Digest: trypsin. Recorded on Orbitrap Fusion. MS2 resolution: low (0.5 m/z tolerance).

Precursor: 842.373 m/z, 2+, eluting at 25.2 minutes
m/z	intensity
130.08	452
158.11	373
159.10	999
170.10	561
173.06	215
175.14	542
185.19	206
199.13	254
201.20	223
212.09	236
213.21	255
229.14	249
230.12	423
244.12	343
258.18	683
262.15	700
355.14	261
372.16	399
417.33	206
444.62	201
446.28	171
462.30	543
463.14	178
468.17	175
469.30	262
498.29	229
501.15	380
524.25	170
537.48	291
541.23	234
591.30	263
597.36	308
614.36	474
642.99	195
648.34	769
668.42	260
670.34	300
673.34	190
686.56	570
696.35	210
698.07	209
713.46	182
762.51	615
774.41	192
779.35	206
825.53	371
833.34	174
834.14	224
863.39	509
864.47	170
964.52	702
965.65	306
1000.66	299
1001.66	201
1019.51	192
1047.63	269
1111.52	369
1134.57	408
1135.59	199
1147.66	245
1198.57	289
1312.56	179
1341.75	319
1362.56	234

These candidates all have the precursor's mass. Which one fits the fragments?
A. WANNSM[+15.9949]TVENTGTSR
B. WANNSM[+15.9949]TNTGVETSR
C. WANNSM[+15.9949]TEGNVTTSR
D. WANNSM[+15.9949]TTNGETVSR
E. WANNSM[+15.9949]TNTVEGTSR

Answer D: WANNSM[+15.9949]TTNGETVSR. b and y ions matched: 10 for A, 12 for B, 10 for C, 14 for D and 12 for E.

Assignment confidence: 0.99
Annotation:
* 158.11 = y1-NH3
* 175.14 = y1
* 230.12 = a2
* 258.18 = b2
* 262.15 = y2
* 355.14 = b3-NH3
* 372.16 = b3
* 462.30 = y4
* 463.14 = y4 isotope
* 468.17 = b4-H2O
* 469.30 = b4-NH3
* 591.30 = y5
* 648.34 = y6
* 762.51 = y7
* 833.34 = p-H2O²⁺
* 863.39 = y8
* 864.47 = y8 isotope
* 964.52 = y9
* 965.65 = y9 isotope
* 1111.52 = y10
* 1198.57 = y11
* 1312.56 = y12